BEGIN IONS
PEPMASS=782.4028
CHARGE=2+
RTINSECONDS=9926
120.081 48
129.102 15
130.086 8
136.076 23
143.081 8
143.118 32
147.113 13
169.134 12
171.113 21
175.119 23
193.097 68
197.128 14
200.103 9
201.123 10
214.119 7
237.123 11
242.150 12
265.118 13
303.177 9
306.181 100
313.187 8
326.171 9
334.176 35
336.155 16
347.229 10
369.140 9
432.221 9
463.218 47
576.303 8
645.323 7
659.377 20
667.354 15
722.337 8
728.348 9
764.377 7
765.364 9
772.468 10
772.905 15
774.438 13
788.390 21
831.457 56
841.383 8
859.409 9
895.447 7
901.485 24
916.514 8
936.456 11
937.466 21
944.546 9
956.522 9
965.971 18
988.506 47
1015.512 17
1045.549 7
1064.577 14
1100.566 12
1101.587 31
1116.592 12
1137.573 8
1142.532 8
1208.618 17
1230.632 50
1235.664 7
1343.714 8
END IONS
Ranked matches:
* (cam)-YLELSLEQVEQR, probable
PTMs: carbamidomethylation on the N-terminus
Formula: C68H110N18O24
Monoisotopic mass: 1562.7940 Da
Error: -1.9 ppm
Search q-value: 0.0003
Ion assignments: 136.076 -> imm. Y; 175.119 -> y1; 193.097 -> a1; 201.123 -> internal LS; 303.177 -> y2; 306.181 -> a2; 334.176 -> b2; 432.221 -> y3; 463.218 -> b3; 576.303 -> b4; 645.323 -> b5-H2O; 788.390 -> y6; 988.506 -> y8; 1015.512 -> b8-H2O; 1101.587 -> y9; 1230.632 -> y10; 1343.714 -> y11

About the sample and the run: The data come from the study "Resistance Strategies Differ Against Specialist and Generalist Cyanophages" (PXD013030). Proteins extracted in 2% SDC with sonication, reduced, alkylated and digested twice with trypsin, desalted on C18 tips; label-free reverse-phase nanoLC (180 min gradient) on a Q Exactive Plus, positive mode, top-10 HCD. Cleaved with trypsin. Fragmentation = HCD.